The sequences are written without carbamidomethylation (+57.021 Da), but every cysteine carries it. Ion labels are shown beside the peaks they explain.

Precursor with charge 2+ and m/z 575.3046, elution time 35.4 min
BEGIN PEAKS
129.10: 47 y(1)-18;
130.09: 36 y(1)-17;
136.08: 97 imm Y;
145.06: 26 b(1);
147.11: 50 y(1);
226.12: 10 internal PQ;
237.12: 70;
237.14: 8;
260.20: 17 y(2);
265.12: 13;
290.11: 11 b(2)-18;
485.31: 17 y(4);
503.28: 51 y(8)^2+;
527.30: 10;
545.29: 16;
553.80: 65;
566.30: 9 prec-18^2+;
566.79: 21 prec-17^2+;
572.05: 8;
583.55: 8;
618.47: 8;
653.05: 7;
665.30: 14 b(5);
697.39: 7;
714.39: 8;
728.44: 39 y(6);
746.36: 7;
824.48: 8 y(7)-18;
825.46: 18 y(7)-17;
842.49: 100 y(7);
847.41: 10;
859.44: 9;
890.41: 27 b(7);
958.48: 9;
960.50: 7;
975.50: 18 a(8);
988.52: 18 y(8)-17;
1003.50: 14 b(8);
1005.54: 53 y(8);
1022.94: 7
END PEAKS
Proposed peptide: [Carbamyl]-TYNSRPQLK [90%]
Modifications: carbamylation on the N-terminus
Chemical formula: C49H80N16O16
Calculated mass: 1148.5938 Da
Mass error: +0.7 ppm
Intensity explained: 72%
From protein: Zinc finger protein 91-like (LOC113507241, A0A7E5X0B4)
Residues whose order the peaks leave open: S4-R5, P6-Q7

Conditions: This one is from Trichoplusia ni. Sample conditions: strain: High Five cells; material: purified recombinant human UBR4/KCMF1/CALM1 complex with copurified insect proteins; extract: HisTrap affinity and size-exclusion purification. For digestion, trypsin was used. Mass spectrometer Orbitrap Exploris 480, fragmentation HCD.